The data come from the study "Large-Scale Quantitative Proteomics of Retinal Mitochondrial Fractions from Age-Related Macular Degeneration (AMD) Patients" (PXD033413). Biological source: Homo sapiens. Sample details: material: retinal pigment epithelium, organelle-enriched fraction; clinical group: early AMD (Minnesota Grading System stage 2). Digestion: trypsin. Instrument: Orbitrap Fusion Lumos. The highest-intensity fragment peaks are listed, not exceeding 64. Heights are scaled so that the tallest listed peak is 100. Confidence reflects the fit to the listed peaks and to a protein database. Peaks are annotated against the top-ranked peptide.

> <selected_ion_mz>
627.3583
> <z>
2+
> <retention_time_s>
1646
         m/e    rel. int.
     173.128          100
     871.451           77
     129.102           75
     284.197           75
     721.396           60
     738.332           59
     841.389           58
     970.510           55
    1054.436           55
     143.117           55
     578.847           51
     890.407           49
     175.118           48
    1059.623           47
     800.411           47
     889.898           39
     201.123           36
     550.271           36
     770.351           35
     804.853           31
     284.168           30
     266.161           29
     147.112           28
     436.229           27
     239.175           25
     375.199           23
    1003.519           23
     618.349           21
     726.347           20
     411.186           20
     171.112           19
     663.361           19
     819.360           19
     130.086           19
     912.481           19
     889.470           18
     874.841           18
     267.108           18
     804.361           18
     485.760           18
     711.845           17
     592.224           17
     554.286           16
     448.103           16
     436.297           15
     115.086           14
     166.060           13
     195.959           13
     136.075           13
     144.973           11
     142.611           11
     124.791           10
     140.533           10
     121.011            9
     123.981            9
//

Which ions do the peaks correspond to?
129.102 y1-18, 130.086 y1-17, 143.117 a2, 147.112 y1, 171.112 b2, 266.161 y2-18, 284.168 y2, 284.197 b3, 436.229 y7^2+, 436.297 b5-18, 485.760 y8^2+, 550.271 y4, 618.349 p-18^2+, 663.361 y5, 800.411 y6, 871.451 y7, 970.510 y8

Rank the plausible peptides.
{"GLLVAHLHEHK": "99%"}

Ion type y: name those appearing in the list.
y1, y2, y4, y5, y6, y7 and y8.